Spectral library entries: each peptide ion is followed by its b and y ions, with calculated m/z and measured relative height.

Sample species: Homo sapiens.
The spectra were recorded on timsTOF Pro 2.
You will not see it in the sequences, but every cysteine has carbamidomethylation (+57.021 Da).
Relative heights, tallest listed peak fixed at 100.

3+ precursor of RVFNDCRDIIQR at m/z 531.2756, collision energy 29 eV
(303.1775,20%) [y(2)]  (403.2452,10%) [b(3)]  (416.2616,27%) [y(3)]  (480.7558,71%) [y(7)++]  (517.2881,9%) [b(4)]
(529.3456,11%) [y(4)]  (532.2405,27%) [b(8)++]  (588.7826,26%) [b(9)++]  (595.2908,5%) [y(9)++]  (632.3151,100%) [b(5)]
(644.3726,21%) [y(5)]  (645.3246,5%) [b(10)++]  (668.8250,24%) [y(10)++]  (709.3539,19%) [b(11)++]  (718.3592,20%) [y(11)++]
(792.3458,5%) [b(6)]

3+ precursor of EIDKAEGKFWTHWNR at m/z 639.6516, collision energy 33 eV
(289.1619,19%) [y(2)]  (357.1775,55%) [y(5)++]  (450.2172,100%) [y(6)++]  (475.2412,61%) [y(3)]  (587.7989,9%) [y(8)++]
(612.3001,64%) [y(4)]  (680.8309,39%) [y(10)++]  (686.3356,61%) [b(6)]  (713.3478,50%) [y(5)]  (716.3495,49%) [y(11)++]
(780.3969,28%) [y(12)++]  (837.9104,23%) [y(13)++]  (871.4520,22%) [b(8)]  (899.4271,57%) [y(6)]  (1046.4955,19%) [y(7)]
(1360.6545,21%) [y(10)]

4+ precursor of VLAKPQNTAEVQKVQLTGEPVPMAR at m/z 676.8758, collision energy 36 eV
(474.2493,79%) [y(4)]  (526.7904,72%) [b(10)++]  (573.3177,14%) [y(5)]  (637.4032,15%) [b(6)]  (670.3705,100%) [y(6)]
(704.4014,48%) [b(13)++]  (751.4461,18%) [b(7)]  (753.9355,85%) [b(14)++]  (799.4131,39%) [y(7)]  (826.9612,61%) [y(15)++]
(856.4346,55%) [y(8)]  (957.4822,14%) [y(9)]  (1052.5735,37%) [b(10)]  (1070.5663,14%) [y(10)]  (1151.6418,30%) [b(11)]
(1198.6249,14%) [y(11)]  (1297.6932,14%) [y(12)]

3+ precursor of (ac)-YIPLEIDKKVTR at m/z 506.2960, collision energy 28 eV
(316.2161,100%) [y(5)++]  (551.3350,16%) [y(9)++]  (631.4250,16%) [y(5)]  (658.3447,59%) [b(5)]  (746.4519,48%) [y(6)]
(859.5359,70%) [y(7)]

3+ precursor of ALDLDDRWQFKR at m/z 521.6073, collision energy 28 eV
(300.1554,83%) [b(3)]  (460.7643,68%) [y(6)++]  (518.2778,17%) [y(7)++]  (575.7913,79%) [y(8)++]  (632.3333,87%) [y(9)++]
(689.8467,100%) [y(10)++]  (746.3888,38%) [y(11)++]

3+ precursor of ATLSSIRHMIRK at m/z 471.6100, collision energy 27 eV
(416.2980,9%) [y(3)]  (420.7529,41%) [y(6)++]  (520.8109,33%) [y(8)++]  (547.3384,13%) [y(4)]  (555.8080,7%) [b(10)++]
(564.3270,100%) [y(9)++]  (620.8690,81%) [y(10)++]  (671.3928,63%) [y(11)++]  (684.3974,15%) [y(5)]  (1040.6146,21%) [y(8)]

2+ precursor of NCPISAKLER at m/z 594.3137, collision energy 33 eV
(275.0808,29%) [b(2)]  (372.1336,41%) [b(3)]  (417.2456,46%) [y(3)]  (485.2177,45%) [b(4)]  (545.3406,28%) [y(4)]
(616.3777,29%) [y(5)]  (643.2868,22%) [b(6)]  (703.4097,39%) [y(6)]  (816.4938,25%) [y(7)]  (913.5466,100%) [y(8)]